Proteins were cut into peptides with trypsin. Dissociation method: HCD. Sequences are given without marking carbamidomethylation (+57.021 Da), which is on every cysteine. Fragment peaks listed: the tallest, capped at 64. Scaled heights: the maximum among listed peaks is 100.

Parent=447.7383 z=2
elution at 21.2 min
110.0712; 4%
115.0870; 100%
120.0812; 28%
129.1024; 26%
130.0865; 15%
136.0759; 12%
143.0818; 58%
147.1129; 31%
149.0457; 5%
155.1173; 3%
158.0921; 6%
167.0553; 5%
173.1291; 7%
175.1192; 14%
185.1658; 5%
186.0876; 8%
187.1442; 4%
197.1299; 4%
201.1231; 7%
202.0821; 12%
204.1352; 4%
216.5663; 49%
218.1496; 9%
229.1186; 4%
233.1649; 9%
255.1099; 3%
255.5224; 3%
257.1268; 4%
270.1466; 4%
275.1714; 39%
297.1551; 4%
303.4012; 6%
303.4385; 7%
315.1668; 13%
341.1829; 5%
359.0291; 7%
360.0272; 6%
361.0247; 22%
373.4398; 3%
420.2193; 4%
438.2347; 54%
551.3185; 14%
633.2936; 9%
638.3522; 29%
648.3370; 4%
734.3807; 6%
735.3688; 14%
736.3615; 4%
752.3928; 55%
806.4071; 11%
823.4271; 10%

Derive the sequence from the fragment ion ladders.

Precursor record: m/z 447.7383 | charge 2+ | neutral mass 893.462 Da.

The y-ion series, read from the C-terminus, with a start of 19.018 (water plus a proton):
y1 147.1129: +128.0951 = K
y2 218.1496: +71.0367 = A
y3 275.1714: +57.0218 = G
y4 438.2347: +163.0633 = Y
y5 551.3185: +113.0838 = L/I
y6 638.3522: +87.0337 = S
y7 752.3928: +114.0406 = N
y8 823.4271: +71.0343 = A
Step from the last y ion to MH+: 71.04 = A

b series, N-terminal residue first, counted from a proton (1.007):
b2 143.0818: +142.0745 = a gap consistent with A + A
b3 257.1268: +114.0450 = N

The matched peptide reads AANSIYGAK and has a calculated mass of 893.461 Da. These steps cannot tell L from I.

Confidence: 99%
Identified fragments:
* 115.0870 = a2
* 129.1024 = y1-H2O
* 130.0865 = y1-NH3
* 136.0759 = immonium Y
* 143.0818 = b2
* 147.1129 = y1
* 158.0921 = internal AN-CO
* 186.0876 = internal AN
* 201.1231 = y2-NH3
* 202.0821 = internal NS
* 218.1496 = y2
* 257.1268 = b3
* 275.1714 = y3
* 297.1551 = internal NSI-H2O
* 315.1668 = internal NSI
* 438.2347 = y4
* 551.3185 = y5
* 638.3522 = y6
* 734.3807 = y7-H2O
* 735.3688 = y7-NH3
* 752.3928 = y7
* 806.4071 = y8-NH3
* 823.4271 = y8